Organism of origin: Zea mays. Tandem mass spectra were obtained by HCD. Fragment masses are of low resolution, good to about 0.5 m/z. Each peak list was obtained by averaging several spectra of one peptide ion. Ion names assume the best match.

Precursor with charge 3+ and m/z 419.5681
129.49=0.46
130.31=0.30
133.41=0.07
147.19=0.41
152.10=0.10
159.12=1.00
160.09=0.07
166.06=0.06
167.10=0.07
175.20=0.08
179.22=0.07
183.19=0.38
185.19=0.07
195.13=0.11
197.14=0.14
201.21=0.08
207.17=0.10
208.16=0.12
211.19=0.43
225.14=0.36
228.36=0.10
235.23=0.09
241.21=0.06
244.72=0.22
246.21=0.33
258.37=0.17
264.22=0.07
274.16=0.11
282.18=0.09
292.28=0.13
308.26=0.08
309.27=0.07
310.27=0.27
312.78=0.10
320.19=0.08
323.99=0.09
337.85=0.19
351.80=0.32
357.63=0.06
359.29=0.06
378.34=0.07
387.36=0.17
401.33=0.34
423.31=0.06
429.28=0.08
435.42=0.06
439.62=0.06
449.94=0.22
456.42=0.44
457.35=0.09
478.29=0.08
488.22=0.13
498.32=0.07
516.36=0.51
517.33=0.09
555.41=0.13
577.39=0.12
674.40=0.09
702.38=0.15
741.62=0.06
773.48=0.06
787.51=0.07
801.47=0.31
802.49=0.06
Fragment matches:
* 159.12 = W immonium
* 516.36 = b5
* 456.42 = y4
* 147.19 = y1
* 225.14 = b2
* 401.33 = b7++
* 246.21 = y2
* 351.80 = b6++
* 801.47 = b7
* 449.94 = b8++
* 702.38 = b6
* 197.14 = a2
* 555.41 = y5
* 207.17 = b2-H2O
* 517.33 = b5 isotope
* 282.18 = b3
* 457.35 = y4 isotope
* 498.32 = b5-H2O
* 264.22 = b3-H2O
* 741.62 = y6
* 359.29 = y3
* 802.49 = b7 isotope
Proposed peptides: {"SHGPHWVPLVK": "99%"}
Modified residues: none | Elemental formula: C60H89N17O13 | Backbone bonds with an ion: 8 of 10